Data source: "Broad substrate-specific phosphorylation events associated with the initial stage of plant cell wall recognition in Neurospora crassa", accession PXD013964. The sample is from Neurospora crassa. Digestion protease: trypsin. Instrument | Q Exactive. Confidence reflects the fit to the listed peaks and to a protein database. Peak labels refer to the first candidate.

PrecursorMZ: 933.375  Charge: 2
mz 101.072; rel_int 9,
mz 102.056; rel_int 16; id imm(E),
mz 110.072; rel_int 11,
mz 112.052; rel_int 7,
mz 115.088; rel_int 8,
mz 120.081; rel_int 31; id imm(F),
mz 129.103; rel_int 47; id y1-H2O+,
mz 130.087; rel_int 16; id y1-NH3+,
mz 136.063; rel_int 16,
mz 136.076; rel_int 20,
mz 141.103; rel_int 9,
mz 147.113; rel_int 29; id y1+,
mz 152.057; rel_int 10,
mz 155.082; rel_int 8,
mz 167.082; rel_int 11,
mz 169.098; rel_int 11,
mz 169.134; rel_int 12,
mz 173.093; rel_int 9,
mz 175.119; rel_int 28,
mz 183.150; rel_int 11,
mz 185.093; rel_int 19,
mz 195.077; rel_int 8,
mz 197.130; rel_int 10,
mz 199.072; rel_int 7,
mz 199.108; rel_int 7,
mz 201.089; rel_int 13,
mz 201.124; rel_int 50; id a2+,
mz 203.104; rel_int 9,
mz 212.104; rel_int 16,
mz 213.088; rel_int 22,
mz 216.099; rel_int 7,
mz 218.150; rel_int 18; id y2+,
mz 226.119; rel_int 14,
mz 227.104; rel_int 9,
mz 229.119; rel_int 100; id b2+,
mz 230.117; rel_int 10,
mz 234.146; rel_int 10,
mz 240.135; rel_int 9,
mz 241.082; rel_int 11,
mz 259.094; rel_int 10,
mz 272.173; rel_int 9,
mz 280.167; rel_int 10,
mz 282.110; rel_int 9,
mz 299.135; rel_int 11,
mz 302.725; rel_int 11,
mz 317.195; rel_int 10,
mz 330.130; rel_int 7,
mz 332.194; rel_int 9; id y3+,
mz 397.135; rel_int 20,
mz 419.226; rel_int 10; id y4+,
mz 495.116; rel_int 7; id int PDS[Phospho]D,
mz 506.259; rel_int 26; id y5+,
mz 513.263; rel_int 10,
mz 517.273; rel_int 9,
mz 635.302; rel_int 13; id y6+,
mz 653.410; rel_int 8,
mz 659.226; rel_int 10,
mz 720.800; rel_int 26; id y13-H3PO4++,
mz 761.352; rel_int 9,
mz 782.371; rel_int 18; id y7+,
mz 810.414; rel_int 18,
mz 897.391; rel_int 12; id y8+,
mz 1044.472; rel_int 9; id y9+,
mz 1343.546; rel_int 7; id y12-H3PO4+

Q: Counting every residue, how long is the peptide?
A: 16 amino acid residues.

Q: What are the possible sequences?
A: VEVPDS[Phospho]DFDFESSNAK, confident, 99%

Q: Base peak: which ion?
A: m/z 229.119 is labelled b2+, which refers to the first 2 residues (VE), charge 1+.

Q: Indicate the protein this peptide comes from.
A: G2/M phase checkpoint control protein Sum2 (NCU03366, Q7RX24), residues 442 to 457.

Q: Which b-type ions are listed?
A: b2.

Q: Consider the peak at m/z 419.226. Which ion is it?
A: For m/z 419.226, the assignment is y4+: the last 4 residues (SNAK), charge 1+.